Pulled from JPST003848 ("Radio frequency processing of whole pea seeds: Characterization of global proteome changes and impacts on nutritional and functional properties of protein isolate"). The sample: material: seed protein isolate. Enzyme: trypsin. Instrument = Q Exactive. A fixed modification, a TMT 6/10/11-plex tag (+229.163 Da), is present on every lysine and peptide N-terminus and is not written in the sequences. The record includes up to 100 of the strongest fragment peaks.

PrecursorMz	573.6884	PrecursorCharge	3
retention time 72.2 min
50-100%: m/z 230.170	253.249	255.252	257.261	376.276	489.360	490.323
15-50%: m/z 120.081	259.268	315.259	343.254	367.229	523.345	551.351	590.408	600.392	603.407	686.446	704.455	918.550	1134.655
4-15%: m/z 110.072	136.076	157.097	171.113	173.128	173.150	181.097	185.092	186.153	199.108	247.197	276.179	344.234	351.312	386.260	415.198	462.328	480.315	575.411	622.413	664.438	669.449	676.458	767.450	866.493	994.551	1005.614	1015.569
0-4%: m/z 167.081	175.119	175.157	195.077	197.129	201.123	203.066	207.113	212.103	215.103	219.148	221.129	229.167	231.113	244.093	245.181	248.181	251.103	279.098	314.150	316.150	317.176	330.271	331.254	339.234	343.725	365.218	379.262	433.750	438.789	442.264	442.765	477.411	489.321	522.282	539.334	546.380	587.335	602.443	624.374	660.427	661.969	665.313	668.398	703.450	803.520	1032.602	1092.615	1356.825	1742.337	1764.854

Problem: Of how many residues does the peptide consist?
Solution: The peptide is 11 residues long.

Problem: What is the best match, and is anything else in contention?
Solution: LFLTVDNPTLK
Certainty: 0.99
Close rivals: none

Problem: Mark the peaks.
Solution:
| m/z | ion |
|---|---|
| 120.08 | immonium F |
| 230.17 | tag ion |
| 245.18 | y2 2+ |
| 315.26 | a1 |
| 316.15 | int. TVD |
| 343.25 | b1 |
| 344.23 | y4 2+ |
| 376.28 | y1 |
| 462.33 | a2 |
| 489.36 | y2 |
| 490.32 | b2 |
| 575.41 | a3 |
| 590.41 | y3 |
| 603.41 | b3 |
| 669.45 | y4-H2O |
| 676.46 | a4 |
| 686.45 | b4-H2O |
| 704.46 | b4 |
| 803.52 | b5 |
| 918.55 | b6 |
| 1015.57 | b7-NH3 |
| 1032.60 | b7 |

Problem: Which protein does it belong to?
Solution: Patellin-3 (KIW84_074704, A0A9D5A0W7, Pisum sativum), residues 450 to 460.

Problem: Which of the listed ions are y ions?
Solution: y1, y2, y3 and y4.